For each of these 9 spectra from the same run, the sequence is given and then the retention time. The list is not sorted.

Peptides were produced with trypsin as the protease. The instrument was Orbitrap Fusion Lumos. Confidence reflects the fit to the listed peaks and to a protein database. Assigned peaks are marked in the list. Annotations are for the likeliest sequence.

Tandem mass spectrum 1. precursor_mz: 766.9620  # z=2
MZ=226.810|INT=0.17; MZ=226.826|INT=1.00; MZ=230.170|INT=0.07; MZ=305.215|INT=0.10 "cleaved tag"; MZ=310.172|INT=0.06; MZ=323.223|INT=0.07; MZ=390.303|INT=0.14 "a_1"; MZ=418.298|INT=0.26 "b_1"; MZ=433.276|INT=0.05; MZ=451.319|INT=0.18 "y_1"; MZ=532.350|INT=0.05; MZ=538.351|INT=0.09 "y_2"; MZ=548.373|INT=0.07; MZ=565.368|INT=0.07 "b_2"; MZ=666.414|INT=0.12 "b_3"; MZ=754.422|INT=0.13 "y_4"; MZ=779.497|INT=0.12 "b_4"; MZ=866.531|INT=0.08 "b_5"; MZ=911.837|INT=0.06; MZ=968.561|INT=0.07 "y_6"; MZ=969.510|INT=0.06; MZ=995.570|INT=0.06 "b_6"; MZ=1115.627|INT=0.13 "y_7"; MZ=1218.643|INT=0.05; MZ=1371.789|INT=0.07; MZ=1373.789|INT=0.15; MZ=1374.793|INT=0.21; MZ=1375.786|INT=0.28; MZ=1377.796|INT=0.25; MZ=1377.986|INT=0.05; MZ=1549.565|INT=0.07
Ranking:
1. (tmtpro)-LFTLSESK(tmtpro) (prob. 0.99)
Elution time: 76.7 minutes

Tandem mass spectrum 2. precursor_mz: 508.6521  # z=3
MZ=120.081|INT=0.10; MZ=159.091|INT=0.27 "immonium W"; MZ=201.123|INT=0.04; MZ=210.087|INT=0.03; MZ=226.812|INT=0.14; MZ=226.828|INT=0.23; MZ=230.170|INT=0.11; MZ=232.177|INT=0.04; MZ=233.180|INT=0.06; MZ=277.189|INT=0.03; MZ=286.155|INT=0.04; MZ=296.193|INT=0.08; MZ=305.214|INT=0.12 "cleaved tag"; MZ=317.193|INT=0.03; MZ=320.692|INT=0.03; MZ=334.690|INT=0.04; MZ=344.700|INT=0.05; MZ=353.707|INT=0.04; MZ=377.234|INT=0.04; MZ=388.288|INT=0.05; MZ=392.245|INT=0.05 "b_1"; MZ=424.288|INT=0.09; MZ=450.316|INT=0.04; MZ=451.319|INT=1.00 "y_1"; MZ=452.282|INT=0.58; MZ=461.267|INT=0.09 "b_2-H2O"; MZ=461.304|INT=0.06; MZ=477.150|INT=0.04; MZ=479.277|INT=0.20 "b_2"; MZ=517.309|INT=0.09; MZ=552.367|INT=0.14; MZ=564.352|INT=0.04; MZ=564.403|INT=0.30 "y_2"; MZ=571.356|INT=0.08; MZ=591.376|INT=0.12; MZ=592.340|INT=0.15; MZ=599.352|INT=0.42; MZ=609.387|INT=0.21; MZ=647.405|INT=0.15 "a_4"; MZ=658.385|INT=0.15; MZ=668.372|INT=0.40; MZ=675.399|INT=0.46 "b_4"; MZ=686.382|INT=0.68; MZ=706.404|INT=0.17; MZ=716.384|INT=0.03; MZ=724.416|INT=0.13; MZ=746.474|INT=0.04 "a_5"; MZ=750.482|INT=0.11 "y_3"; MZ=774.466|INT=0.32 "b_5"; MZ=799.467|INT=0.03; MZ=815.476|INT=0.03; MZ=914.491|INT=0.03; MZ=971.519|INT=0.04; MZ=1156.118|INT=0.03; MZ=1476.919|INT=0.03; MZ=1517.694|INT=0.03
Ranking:
1. (tmtpro)-SSPVVWLK(tmtpro) (prob. 0.99)
Looks chimeric with: (tmtpro)-FFSIDGTK(tmtpro), 3+, precursor 508.30. Ions: 552.367 y_2; 599.352 b_2; 609.387 y_3; 686.382 b_3; 724.416 y_4; 799.467 b_4; 914.491 b_5; 971.519 b_6
Elution time: 77.6 minutes

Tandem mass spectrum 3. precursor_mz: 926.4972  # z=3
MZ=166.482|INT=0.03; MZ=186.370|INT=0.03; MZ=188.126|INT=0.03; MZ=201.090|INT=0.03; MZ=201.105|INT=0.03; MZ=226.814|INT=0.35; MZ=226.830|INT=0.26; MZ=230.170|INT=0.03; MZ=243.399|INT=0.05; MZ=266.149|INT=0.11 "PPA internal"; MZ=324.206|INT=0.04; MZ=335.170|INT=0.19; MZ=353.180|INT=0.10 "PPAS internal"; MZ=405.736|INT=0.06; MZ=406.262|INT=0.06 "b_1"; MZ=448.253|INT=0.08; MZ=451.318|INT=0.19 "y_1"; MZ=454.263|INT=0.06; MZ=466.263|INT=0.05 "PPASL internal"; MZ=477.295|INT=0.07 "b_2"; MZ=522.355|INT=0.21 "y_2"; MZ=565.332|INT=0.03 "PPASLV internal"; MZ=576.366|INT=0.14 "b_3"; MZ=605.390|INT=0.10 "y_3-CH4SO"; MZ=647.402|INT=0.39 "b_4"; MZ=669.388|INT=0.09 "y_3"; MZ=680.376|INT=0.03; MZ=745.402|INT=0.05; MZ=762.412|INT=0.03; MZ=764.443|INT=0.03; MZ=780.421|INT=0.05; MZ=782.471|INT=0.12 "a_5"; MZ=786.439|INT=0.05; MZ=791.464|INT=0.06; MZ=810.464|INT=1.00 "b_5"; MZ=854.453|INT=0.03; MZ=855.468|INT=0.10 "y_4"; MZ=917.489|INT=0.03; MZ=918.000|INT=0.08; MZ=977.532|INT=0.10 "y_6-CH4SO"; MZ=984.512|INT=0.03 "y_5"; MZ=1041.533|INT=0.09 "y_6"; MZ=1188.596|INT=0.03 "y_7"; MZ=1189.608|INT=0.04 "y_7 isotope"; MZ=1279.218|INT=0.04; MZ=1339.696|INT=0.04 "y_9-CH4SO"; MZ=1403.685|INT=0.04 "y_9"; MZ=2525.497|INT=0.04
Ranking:
1. (tmtpro)-TAVAYPPASLVNTFGEWM(ox)AK(tmtpro) (prob. 0.99)
Elution time: 87.6 minutes

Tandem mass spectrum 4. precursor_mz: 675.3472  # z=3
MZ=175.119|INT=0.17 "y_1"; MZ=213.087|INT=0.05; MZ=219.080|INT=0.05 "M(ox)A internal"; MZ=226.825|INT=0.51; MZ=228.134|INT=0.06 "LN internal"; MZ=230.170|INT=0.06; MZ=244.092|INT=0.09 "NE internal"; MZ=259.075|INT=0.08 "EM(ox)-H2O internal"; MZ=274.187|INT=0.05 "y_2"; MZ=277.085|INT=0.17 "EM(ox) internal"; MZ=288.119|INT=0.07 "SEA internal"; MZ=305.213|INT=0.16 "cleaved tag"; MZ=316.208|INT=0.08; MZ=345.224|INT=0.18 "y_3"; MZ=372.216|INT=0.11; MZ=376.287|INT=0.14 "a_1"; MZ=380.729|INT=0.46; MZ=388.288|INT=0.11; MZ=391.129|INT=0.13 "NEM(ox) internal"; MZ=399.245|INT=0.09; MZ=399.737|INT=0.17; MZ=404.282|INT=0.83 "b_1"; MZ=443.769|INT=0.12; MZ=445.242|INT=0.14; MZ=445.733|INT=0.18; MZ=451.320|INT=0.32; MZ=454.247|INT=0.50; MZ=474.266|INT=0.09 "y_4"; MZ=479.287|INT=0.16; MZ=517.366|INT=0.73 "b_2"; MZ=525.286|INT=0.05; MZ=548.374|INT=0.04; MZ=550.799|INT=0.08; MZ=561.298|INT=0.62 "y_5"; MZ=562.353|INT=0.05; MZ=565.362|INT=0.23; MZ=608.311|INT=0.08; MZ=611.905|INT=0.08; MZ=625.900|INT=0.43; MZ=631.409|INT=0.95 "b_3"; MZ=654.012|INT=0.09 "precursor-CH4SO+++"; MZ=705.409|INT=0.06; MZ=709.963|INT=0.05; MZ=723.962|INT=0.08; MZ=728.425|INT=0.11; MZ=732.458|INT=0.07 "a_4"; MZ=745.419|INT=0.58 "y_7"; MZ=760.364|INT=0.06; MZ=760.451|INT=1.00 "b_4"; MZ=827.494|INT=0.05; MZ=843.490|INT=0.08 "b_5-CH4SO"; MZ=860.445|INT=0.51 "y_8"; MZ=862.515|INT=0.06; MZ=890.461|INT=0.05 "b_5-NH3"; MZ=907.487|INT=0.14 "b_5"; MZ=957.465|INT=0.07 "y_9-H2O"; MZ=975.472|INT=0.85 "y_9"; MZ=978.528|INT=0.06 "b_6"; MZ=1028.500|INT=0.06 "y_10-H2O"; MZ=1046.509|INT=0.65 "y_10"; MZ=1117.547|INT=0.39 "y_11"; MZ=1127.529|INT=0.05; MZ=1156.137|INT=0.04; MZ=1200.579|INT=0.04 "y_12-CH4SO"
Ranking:
1. (tmtpro)-VLNEM(ox)AADDALSEAVR (prob. 0.99)
Elution time: 72.2 minutes

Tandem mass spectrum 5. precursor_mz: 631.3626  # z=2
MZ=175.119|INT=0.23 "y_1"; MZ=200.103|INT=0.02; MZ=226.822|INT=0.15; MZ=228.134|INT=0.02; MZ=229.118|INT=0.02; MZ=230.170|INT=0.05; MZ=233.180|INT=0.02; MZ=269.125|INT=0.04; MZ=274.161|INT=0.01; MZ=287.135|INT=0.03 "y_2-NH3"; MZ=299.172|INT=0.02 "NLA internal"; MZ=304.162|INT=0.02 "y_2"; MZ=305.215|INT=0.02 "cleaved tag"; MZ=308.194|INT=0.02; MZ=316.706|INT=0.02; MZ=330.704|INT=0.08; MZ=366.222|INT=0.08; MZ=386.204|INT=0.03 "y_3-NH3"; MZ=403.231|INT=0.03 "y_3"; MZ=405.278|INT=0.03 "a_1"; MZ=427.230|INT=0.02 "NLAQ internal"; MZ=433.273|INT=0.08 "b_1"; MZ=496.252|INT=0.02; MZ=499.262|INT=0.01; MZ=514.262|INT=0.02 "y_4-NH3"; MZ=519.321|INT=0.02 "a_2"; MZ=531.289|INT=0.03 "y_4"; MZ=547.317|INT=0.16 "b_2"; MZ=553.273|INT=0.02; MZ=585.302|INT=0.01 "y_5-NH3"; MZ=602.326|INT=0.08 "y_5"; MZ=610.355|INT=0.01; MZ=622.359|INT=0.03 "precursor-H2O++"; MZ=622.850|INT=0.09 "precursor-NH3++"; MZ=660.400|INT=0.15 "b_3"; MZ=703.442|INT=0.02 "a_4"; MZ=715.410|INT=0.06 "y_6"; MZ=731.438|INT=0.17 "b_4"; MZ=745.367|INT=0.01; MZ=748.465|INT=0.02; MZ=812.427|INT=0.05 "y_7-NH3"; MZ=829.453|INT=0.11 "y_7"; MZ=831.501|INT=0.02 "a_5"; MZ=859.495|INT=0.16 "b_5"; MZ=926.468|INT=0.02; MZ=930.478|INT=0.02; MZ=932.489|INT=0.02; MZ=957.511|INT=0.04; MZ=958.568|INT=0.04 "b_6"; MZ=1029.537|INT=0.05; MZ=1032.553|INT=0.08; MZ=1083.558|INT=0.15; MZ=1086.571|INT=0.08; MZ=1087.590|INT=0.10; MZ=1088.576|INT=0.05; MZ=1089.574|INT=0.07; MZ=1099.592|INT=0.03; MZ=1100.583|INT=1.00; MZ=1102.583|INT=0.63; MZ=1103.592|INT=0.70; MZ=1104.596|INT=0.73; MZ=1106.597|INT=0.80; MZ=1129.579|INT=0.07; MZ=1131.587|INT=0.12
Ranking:
1. (tmtpro)-QNLAQVER (prob. 0.99)
Elution time: 39.6 minutes

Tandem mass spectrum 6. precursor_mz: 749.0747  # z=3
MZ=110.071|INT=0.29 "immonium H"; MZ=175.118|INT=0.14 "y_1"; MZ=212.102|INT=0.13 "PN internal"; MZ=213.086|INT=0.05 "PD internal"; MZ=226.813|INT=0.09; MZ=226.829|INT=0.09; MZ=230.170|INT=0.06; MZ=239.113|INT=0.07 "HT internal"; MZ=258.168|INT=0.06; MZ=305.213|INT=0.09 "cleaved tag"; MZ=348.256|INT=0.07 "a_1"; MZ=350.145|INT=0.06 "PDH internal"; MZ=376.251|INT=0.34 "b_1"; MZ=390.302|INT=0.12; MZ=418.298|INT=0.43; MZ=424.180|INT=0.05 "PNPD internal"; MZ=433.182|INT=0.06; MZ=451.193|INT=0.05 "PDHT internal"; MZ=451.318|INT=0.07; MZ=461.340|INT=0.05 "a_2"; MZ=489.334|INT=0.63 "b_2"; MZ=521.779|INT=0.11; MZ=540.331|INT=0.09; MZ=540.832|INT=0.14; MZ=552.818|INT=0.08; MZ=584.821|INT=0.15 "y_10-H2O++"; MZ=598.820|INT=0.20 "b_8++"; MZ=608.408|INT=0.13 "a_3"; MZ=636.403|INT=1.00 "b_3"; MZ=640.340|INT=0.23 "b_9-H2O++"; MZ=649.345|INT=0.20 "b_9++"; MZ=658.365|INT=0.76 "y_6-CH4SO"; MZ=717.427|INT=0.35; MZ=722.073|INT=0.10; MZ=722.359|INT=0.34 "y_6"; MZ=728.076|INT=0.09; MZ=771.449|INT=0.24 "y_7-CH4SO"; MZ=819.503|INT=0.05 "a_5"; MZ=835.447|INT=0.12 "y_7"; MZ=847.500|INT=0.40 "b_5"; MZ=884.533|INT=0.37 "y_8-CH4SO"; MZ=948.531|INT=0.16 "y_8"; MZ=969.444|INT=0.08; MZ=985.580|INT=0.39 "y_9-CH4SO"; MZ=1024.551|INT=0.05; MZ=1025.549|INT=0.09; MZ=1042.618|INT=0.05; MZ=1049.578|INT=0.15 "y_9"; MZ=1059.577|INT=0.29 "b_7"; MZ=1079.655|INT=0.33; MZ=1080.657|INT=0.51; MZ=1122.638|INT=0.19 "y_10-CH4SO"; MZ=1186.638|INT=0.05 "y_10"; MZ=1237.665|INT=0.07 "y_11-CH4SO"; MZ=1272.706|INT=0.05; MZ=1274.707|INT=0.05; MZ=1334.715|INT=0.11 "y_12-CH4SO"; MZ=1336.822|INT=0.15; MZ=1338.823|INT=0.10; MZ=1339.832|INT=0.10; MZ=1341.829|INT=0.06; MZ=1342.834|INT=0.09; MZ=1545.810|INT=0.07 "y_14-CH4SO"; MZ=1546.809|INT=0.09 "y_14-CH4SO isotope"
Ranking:
1. (tmtpro)-AIFPNPDHTLLPGM(ox)FVR (prob. 0.99)
Elution time: 81.8 minutes

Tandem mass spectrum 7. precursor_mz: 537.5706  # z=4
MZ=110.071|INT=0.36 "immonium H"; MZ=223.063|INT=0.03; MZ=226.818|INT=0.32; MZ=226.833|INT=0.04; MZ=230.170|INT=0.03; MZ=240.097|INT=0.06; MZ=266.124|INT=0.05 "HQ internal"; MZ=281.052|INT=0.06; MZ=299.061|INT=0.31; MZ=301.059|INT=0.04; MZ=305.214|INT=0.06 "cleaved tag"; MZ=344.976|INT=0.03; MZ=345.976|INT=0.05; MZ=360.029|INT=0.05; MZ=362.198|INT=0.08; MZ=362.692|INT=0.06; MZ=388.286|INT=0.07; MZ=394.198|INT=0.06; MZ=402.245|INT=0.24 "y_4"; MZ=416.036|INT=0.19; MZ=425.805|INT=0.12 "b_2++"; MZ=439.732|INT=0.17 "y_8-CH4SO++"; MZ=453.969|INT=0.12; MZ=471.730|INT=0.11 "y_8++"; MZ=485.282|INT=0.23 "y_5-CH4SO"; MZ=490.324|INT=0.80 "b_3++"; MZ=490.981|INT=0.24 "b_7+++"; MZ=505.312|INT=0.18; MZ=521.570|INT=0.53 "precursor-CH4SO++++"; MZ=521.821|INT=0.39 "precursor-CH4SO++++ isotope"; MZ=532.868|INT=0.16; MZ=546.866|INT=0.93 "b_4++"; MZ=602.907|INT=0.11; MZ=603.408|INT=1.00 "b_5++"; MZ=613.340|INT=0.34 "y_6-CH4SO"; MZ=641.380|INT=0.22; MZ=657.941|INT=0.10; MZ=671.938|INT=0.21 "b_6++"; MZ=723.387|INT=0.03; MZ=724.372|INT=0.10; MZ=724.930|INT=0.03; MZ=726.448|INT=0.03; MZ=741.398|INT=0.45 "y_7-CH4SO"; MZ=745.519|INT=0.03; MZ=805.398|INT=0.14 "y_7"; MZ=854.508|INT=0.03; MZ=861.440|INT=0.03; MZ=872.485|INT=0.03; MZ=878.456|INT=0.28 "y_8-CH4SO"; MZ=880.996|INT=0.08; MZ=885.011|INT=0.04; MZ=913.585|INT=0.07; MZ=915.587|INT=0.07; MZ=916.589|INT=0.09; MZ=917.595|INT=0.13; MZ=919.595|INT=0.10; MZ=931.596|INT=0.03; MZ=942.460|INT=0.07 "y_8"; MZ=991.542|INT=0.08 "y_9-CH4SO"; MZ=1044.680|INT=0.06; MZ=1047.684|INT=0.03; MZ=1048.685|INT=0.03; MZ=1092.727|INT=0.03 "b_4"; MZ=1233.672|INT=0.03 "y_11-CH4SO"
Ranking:
1. (tmtpro)-LK(tmtpro)EIIHQQM(ox)GGLR (prob. 0.99)
Elution time: 59.3 minutes

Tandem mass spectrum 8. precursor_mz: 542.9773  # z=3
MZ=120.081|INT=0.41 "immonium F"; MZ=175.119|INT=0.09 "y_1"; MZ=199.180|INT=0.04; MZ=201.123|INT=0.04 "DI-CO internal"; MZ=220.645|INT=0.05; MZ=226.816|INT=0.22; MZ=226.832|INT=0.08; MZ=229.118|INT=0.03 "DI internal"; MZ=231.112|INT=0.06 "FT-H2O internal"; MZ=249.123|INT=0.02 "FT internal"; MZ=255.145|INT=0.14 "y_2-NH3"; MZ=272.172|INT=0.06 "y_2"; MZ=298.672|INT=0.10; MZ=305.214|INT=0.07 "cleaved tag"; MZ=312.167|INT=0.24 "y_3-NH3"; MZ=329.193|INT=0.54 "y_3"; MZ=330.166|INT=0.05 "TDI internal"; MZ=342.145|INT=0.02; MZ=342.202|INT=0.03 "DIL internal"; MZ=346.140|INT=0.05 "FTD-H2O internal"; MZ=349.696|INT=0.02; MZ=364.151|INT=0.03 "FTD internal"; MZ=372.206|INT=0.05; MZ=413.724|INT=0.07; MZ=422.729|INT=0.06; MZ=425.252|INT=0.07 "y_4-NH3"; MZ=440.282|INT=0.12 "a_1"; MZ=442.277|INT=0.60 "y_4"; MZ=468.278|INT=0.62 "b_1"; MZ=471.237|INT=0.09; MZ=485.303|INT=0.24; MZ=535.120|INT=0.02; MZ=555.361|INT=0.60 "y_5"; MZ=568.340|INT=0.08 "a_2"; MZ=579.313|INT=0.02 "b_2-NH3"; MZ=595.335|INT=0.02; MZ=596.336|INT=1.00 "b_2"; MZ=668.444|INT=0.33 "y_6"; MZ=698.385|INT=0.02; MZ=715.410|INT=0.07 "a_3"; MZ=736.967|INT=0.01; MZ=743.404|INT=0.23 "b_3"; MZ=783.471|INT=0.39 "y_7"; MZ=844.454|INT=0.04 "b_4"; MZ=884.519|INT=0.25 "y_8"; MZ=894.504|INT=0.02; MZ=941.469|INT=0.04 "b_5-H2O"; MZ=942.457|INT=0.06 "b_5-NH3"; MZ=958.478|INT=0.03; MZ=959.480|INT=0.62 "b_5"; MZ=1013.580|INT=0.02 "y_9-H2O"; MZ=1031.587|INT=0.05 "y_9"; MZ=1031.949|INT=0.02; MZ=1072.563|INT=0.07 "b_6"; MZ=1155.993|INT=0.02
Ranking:
1. (tmtpro)-YQFTDILLGPR (prob. 0.99)
Elution time: 85.7 minutes

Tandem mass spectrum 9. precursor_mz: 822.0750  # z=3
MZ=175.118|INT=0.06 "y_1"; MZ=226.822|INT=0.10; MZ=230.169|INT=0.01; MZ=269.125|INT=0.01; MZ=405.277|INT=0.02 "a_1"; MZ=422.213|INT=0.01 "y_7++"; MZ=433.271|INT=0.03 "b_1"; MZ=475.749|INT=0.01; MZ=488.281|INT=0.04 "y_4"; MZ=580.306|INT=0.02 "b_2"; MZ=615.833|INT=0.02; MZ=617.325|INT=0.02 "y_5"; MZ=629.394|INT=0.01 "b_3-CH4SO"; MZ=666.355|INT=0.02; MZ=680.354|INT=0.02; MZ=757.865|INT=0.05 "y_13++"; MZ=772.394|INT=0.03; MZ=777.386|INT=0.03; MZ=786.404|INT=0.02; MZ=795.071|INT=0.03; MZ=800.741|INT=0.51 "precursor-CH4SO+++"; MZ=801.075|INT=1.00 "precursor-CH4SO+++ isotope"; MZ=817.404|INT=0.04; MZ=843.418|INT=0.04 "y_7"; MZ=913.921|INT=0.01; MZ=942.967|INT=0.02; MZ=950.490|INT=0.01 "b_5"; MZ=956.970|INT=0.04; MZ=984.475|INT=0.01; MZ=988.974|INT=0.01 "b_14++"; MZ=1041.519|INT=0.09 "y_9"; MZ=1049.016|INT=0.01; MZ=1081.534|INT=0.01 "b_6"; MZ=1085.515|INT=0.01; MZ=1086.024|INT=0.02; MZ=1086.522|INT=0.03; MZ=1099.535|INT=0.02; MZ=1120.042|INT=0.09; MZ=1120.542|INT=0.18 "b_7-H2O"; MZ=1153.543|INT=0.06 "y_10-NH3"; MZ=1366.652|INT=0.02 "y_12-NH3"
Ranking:
1. (tmtpro)-QM(ox)LQEMGREPTPEELAER (prob. 0.99)
Elution time: 55.8 minutes